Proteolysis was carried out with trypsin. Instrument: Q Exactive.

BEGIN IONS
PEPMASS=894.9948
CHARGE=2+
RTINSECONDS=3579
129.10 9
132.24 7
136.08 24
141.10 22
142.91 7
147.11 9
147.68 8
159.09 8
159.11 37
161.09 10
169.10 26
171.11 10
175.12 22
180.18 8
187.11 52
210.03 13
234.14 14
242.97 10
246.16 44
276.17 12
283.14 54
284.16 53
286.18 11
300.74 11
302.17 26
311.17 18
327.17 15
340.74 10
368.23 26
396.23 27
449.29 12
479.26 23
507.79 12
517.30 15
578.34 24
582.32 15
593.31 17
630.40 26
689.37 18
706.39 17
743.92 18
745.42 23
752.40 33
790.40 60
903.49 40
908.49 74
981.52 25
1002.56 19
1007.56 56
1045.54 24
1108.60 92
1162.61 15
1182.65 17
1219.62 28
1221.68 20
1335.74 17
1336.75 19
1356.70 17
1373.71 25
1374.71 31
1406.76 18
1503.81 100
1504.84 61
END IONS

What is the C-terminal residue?
Arginine [R].

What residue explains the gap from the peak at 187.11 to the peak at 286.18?
A residue mass of 99.07, that of valine (V), matches the observed gap of 99.07.

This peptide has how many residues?
The peptide has 17 residues.

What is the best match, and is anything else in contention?
* SVVPANLTVYDIAGLTR [almost certain]

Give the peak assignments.
y1+ (175.12) | y2+ (276.17) | y5+ (517.30) | y6+ (630.40) | y7+ (745.42) | y8+ (908.49) | y9+ (1007.56) | y10+ (1108.60) | y11+ (1221.68) | y12+ (1335.74) | y13+ (1406.76) | y14+ (1503.81) | y14++ (752.40) | b2+ (187.11) | b3+ (286.18) | b2-H2O+ (169.10) | a2+ (159.11) | GL internal (171.11) | PAN internal (283.14) | PANL internal (396.23) | imm Y (136.08)

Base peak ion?
mz=1503.81; ion=y14+; description=the last 14 residues (PANLTVYDIAGLTR), charge 1+